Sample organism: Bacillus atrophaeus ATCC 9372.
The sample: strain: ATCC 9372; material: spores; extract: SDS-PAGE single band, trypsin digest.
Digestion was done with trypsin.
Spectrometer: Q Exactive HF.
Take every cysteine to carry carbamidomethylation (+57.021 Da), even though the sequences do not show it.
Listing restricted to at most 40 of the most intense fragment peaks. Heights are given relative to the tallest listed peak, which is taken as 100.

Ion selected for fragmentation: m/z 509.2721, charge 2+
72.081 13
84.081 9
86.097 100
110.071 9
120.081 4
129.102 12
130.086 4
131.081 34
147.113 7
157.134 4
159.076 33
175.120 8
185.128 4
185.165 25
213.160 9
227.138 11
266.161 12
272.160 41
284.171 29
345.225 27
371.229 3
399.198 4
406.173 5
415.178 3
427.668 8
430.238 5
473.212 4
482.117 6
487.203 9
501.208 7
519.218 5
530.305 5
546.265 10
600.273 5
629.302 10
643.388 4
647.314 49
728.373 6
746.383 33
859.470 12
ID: SALVTFDHK [confident, 99%]
PTMs: none
Chemical formula: C46H72N12O14
Error: +0.5 ppm
Matched intensity: 83%
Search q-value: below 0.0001
Taxon: Bacillus atrophaeus
Peak assignments: immonium V (72.081); immonium K-NH3 (84.081); immonium L/I (86.097); immonium H (110.071); immonium F (120.081); y1-H2O (129.102); y1-NH3 (130.086); a2 (131.081); y1 (147.113); internal-AL-CO (157.134); b2 (159.076); internal-AL (185.128); internal-LV-CO (185.165); internal-LV (213.160); y2-H2O (266.161); b3 (272.160); y2 (284.171); b4 (371.229); y3 (399.198); y7++ (430.238); internal-TFDH (501.208); y4 (546.265); y5-H2O (629.302); y5 (647.314); y6-H2O (728.373); y6 (746.383); y7 (859.470)